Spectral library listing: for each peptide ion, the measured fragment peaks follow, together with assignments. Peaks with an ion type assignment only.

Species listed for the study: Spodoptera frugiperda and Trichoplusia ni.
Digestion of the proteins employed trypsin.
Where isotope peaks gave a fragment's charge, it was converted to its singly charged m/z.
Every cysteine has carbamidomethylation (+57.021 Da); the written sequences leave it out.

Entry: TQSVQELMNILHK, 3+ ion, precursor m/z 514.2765
147.113	13	y1
159.113	22	SV-CO internal
187.108	27	SV internal
227.174	16	IL internal
230.114	74	b2
266.162	18	y2-H2O
284.171	59	y2
397.256	26	y3
554.796	34	y9-NH3++
624.382	80	y5
673.317	20	b6
755.434	100	y6
868.501	50	y7
Estimated confidence: 99%

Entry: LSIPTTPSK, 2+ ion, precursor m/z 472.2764
129.102	6	y1-H2O
147.113	5	y1
173.129	7	a2
183.113	5	b2-H2O
201.123	13	b2
234.146	2	y2
282.145	6	PTT-H2O internal
296.196	8	b3-H2O
300.156	1	PTT internal
331.198	35	y3
414.234	3	y4-H2O
432.246	8	y4
533.291	6	y5
612.339	5	y6-H2O
630.346	100	y6
743.430	11	y7
830.463	7	y8
Estimated confidence: 99%

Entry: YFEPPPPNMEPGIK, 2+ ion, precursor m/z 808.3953
120.081	5	F immonium
129.102	4	y1-H2O
130.087	2	y1-NH3
136.076	9	Y immonium
147.113	6	y1
167.118	2	PP-CO internal
195.112	5	PP internal
199.108	1	EP-CO internal
209.091	3	EP-H2O internal
227.102	2	EP internal
277.118	2	FE internal
283.144	32	a2
311.139	14	b2
374.174	1	FEP internal
414.272	18	y4
569.240	9	PPNME internal
634.300	2	PPPPNM internal
666.292	6	PPPNME internal
885.450	26	y8
982.504	100	y9
1079.557	78	y10
1176.611	89	y11
1287.640	2	y12-H2O
Estimated confidence: 99%

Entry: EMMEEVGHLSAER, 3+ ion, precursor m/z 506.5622
233.097	40	a2
259.092	15	EE internal
261.091	25	b2
356.691	16	y6++
390.136	18	MEE internal
434.738	22	y8++
462.232	37	y4
490.249	32	y9-H2O++
499.257	23	y9++
575.315	47	y5
769.397	100	y7
868.461	17	y8
997.506	17	y9
1108.539	33	y10-H2O
1126.554	61	y10
1257.590	58	y11
Estimated confidence: 99%